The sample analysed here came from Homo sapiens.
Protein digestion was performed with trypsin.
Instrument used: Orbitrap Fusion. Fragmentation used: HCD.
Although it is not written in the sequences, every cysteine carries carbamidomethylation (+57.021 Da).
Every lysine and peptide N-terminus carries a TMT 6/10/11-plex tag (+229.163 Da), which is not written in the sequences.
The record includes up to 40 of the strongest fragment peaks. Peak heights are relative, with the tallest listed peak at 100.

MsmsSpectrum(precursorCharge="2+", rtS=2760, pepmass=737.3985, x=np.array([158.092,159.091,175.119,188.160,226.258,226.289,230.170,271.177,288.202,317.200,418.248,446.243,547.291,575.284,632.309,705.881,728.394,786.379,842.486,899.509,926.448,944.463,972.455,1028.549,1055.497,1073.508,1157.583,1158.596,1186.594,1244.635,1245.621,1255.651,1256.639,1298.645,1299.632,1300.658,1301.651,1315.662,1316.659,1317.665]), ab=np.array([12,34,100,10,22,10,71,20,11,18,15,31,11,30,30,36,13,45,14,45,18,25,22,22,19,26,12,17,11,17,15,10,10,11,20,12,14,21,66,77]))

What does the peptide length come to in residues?
Residue count: 11.

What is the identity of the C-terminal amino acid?
Arginine (R).

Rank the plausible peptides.
SEEGPGWTILR
Assignment confidence: high, 99%
Alternatives: none in contention

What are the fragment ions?
158.092 = y1-17, 159.091 = Imm-W, 175.119 = y1, 230.170 = cleaved tag, 271.177 = y2-17, 288.202 = y2, 317.200 = b1, 418.248 = a2, 446.243 = b2, 547.291 = a3, 575.284 = b3, 632.309 = b4, 728.394 = prec-18(2+), 786.379 = b6, 842.486 = y7, 899.509 = y8, 944.463 = a7, 972.455 = b7, 1028.549 = y9, 1055.497 = b8-18, 1073.508 = b8, 1157.583 = y10, 1158.596 = a9, 1186.594 = b9

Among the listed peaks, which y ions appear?
y1, y2, y7, y8, y9 and y10.

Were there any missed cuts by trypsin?
Zero.